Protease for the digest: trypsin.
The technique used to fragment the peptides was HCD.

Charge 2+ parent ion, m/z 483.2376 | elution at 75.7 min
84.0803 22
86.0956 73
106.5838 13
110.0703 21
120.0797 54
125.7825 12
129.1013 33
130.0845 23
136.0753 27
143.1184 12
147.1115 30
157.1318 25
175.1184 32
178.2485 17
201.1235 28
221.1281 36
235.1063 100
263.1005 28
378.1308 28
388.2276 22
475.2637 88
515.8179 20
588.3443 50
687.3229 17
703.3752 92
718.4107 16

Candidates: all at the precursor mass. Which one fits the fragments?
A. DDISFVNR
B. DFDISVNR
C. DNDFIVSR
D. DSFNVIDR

Answer: B

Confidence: high
Fragment matches:
a2: 235.1063
y6: 703.3752
y4: 475.2637
imm. L/I: 86.0956
imm. F: 120.0797
y5: 588.3443
y1: 175.1184
b2: 263.1005
int. IS: 201.1235
b3: 378.1308
y3: 388.2276